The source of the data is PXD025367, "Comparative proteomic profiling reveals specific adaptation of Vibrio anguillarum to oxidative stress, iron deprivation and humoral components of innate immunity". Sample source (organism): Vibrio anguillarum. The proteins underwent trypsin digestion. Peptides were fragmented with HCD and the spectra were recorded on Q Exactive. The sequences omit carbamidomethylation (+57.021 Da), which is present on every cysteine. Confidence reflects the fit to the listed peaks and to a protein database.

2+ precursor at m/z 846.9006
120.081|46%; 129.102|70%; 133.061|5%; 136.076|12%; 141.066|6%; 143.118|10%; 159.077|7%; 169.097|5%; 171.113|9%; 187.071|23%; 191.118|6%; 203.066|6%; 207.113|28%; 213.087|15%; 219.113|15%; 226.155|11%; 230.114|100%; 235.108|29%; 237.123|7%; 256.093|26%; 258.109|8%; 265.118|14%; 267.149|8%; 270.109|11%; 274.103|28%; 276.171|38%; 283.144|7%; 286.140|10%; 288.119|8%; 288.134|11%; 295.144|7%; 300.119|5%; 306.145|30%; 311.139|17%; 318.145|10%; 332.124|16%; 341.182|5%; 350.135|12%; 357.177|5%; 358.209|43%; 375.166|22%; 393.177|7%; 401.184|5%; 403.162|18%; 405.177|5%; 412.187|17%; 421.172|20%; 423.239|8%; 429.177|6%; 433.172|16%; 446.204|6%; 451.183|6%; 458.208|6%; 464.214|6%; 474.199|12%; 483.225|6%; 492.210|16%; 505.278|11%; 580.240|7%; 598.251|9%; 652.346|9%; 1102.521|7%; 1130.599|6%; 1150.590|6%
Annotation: y1 +N = 133.061; y2 +P = 230.114; y3 +K = 358.209; y4 +F = 505.278; y5 +F = 652.346; y9 = 1102.521; b2 +AD = 187.071; b3 +S = 274.103; b4 +F = 421.172; b5 +A = 492.210; y2-NH3 = 213.087; y3-NH3 = 341.182; b3-H2O = 256.093; b4-H2O = 403.162; b5-H2O = 474.199; a2 = 159.077; a4 = 393.177; a5 = 464.214; internal-AV-CO = 143.118; internal-AV = 171.113; internal-FA-CO = 191.118; internal-DS = 203.066; internal-SF-CO = 207.113; internal-FA = 219.113; internal-KP = 226.155; internal-SF = 235.108; internal-TY-CO = 237.123; internal-TY = 265.118; internal-FF-CO = 267.149; internal-DAT-H2O = 270.109; internal-FK = 276.171; internal-YF-CO = 283.144; internal-AVD = 286.140; internal-DAT = 288.119; internal-SFA-H2O = 288.134; internal-FF = 295.144; internal-SFA = 306.145; internal-YF = 311.139; internal-DSF-H2O = 332.124; internal-DSF = 350.135; internal-AVDA = 357.177; internal-TYF = 412.187; internal-FFK = 423.239; internal-DATY = 451.183; internal-YFF = 458.208; internal-ATYF = 483.225; imm. F = 120.081; imm. Y = 136.076
ID: ADSFAVDATYFFKPN, probability 99%
Mods: none
Molecular formula: C80H109N17O24
Matched intensity: 80%
Backbone bonds with an ion: 10 of 14
Protein match: Porin OmpU (ompU, A0ABD4QS01)
Protein positions: 282-296
Protein's organism: Vibrio anguillarum
Observed mass: 1691.787 Da
Cleavage: one end was not made by the enzyme
Residues whose order the peaks leave open: A1-D2, D7-Y10